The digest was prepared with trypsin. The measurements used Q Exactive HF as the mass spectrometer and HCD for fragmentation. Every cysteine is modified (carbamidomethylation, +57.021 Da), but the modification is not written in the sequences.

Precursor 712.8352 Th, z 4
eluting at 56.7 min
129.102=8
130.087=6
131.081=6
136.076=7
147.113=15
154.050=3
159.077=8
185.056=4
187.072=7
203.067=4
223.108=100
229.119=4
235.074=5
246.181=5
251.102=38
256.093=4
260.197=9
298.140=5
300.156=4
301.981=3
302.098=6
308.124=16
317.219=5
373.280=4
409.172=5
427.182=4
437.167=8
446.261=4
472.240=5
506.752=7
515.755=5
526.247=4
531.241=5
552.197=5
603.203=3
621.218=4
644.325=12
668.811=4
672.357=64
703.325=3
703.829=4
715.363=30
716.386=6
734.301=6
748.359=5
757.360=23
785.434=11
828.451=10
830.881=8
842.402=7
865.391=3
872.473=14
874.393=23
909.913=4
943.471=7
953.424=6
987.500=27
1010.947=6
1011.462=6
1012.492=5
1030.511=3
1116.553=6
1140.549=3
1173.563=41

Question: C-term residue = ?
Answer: Lysine, symbol K.

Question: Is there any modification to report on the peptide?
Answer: Yes, this peptide carries oxidation on M13.

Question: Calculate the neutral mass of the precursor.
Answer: It comes to 2847.312 Da, via (m/z − 1.00728) × 4.

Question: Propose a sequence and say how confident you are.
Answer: ASDKEIALDSASM[Oxidation]SSAQEDHQEEILK (0.99)

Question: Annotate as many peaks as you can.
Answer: y1-18 129.10, y1-17 130.09, a2 131.08, y1 147.11, b2 159.08, b3-18 256.09, y2 260.20, internal ALD 300.16, y3 373.28, b9(2+) 472.24, b10-18(2+) 506.75, b10(2+) 515.76, b5 531.24, b6 644.33, b7 715.36, y13-18(2+) 748.36, y13(2+) 757.36, b8 828.45, y14(2+) 830.88, y15-18(2+) 865.39, y15(2+) 874.39, y16(2+) 909.91, b9 943.47, y17(2+) 953.42, y18(2+) 1010.95, b10-18 1012.49, b10 1030.51, y9 1140.55

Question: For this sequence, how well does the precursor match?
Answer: The mass error is +1.3 ppm, as the calculated m/z is 712.8343.

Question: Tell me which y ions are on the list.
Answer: y1, y2, y3, y9, y13, y14, y15, y16, y17 and y18.

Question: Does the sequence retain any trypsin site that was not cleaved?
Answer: Count: 1. Location: after K4.

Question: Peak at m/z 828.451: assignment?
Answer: mz=828.451; ion=b8; description=the first 8 residues (ASDKEIAL), charge 1+